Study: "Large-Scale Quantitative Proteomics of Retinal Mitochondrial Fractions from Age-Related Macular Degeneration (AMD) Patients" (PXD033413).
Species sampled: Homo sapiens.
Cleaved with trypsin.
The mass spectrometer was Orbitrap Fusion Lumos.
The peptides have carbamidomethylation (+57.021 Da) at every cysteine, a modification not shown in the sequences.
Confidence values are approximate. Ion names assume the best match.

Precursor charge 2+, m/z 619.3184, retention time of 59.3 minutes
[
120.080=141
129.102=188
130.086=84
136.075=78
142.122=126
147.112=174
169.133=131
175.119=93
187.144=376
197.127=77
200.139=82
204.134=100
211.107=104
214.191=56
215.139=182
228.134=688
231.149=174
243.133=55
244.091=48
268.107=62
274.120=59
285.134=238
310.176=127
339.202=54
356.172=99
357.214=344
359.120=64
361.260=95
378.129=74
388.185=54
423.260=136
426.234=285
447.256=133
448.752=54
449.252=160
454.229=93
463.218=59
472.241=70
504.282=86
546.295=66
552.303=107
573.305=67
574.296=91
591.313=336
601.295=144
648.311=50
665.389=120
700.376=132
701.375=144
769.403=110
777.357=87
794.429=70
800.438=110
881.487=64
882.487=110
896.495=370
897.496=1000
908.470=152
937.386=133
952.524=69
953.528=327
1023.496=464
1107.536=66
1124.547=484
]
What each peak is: y1-H2O 129.102 | y1-NH3 130.086 | imm(Y) 136.075 | y1 147.112 | a2 187.144 | b2-H2O 197.127 | b2 215.139 | y2 310.176 | internal-DNE 359.120 | y3 423.260 | y4 552.303 | y5 665.389 | y6 794.429 | y7 908.470 | y8 1023.496 | y9 1124.547
Call: ITDNELELYK
Assignment confidence: 99%
Monoisotopic mass: 1236.6238 Da
Mass error: -1.2 ppm
Explained intensity: 28%
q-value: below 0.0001
Protein match: Solute carrier family 12 member 2 (SLC12A2, P55011)
Protein positions: 1134-1143
Measured neutral mass: 1236.622 Da
Stretches of unproven order: none